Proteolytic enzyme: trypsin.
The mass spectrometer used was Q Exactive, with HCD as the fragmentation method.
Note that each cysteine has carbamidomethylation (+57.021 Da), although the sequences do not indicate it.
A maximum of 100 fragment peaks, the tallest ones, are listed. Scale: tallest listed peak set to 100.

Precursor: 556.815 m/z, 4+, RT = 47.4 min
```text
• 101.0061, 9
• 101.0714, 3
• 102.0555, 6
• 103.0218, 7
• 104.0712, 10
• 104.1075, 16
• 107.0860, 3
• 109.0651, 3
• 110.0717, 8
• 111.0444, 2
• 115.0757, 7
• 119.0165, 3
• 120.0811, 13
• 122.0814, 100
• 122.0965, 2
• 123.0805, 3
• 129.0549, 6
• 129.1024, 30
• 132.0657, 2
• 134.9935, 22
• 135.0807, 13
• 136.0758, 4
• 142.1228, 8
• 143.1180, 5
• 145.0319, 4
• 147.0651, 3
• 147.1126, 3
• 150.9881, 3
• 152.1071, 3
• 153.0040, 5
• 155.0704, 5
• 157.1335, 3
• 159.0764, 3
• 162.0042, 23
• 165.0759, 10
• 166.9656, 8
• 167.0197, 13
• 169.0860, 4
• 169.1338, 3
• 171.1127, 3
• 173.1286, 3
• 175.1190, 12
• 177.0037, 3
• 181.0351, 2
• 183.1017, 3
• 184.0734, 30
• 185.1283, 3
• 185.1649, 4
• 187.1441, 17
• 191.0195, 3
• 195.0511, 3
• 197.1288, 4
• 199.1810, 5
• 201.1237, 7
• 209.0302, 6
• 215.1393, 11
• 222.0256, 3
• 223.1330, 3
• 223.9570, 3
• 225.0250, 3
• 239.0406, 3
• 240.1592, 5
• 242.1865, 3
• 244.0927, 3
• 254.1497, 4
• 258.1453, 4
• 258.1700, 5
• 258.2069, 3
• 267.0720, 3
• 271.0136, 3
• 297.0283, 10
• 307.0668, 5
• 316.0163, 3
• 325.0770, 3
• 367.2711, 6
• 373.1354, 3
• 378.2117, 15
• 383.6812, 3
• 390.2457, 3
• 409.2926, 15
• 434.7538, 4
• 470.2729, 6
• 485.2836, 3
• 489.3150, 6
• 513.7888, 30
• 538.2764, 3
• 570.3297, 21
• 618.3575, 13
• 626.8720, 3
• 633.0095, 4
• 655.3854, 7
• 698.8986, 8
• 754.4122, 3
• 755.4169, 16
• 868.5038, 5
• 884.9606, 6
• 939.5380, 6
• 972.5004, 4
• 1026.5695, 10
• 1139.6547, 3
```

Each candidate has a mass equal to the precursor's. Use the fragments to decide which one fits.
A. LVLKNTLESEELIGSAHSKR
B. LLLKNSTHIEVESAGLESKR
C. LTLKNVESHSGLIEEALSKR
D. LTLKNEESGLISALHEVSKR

LTLKNEESGLISALHEVSKR, option D. The b and y ions that match come to 2 for A, 3 for B, 5 for C and 21 for D.

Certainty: 0.99
Peak identities:
y9++: 513.79
y10++: 570.33
a2+: 187.14
y6+: 755.42
y6++: 378.21
y5+: 618.36
y1+: 175.12
b2+: 215.14
y9+: 1026.57
y13++: 698.90
imm. H: 110.07
y12++: 655.39
imm. E: 102.06
y4+: 489.32
y16++: 884.96
y8++: 470.27
y8+: 939.54
y7+: 868.50
b2-H2O+: 197.13
SGL internal: 258.15
y7++: 434.75
y17+++: 633.01
b9+: 972.50
y11++: 626.87
y3+: 390.25
y10+: 1139.65
NEE internal: 373.14
y14-H2O++: 754.41